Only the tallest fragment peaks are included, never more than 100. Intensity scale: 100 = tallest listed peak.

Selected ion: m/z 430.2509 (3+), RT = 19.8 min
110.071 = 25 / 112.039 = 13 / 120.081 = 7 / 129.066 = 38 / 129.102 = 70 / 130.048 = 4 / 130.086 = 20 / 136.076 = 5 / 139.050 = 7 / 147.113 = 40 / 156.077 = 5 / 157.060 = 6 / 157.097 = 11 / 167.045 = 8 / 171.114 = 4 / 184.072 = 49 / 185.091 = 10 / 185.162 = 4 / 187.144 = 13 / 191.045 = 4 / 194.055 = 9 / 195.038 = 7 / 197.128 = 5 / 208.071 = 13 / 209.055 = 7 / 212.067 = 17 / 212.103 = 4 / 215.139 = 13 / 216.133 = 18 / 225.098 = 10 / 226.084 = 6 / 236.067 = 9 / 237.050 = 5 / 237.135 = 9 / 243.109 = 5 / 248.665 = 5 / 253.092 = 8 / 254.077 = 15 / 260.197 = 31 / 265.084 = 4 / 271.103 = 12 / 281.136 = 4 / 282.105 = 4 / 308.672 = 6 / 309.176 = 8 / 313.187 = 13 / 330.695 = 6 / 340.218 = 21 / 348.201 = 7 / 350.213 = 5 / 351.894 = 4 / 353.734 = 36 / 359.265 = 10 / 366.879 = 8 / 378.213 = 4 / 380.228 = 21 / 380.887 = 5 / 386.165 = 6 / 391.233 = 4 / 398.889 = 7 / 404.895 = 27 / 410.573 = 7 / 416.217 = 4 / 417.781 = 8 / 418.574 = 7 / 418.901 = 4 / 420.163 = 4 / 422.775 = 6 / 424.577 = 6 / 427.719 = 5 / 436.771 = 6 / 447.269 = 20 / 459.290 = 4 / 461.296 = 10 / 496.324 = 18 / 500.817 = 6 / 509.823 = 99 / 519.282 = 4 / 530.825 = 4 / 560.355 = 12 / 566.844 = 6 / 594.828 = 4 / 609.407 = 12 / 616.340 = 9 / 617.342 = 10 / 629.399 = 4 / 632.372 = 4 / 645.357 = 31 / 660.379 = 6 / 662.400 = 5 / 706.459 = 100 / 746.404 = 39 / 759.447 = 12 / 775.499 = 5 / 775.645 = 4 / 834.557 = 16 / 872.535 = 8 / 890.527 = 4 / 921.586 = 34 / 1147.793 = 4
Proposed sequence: (ac)-NNPSKPLHVIK - confident
Modified residues: acetylation on the N-terminus
Elemental formula: C58H97N17O16
Theoretical neutral mass: 1287.7299 Da
Matched intensity: 59%
Cleavages seen: 10 of 10
Residues whose order the peaks leave open: none
Interpreted peaks: 147.113 (y1) | 260.197 (y2) | 359.265 (y3) | 496.324 (y4) | 248.665 (y4^2) | 609.407 (y5) | 706.459 (y6) | 353.734 (y6^2) | 834.557 (y7) | 417.781 (y7^2) | 921.586 (y8) | 461.296 (y8^2) | 509.823 (y9^2) | 340.218 (y9^3) | 566.844 (y10^2) | 157.060 (b1) | 271.103 (b2) | 129.102 (y1-H2O) | 130.086 (y1-NH3) | 500.817 (y9-H2O^2) | 253.092 (b2-H2O) | 254.077 (b2-NH3) | 129.066 (a1) | 243.109 (a2) | 424.577 (prec-NH3^3) | 157.097 (internal-PS-CO) | 185.091 (internal-PS) | 212.103 (internal-NP) | 216.133 (internal-SK) | 237.135 (internal-HV) | 313.187 (internal-PSK) | 348.201 (internal-PLH) | 447.269 (internal-PLHV) | 560.355 (internal-PLHVI) | 660.379 (internal-PSKPLH) | 110.071 (Imm-H)

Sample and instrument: Sample species: Homo sapiens. Protein cleavage by trypsin. Frag. method: HCD.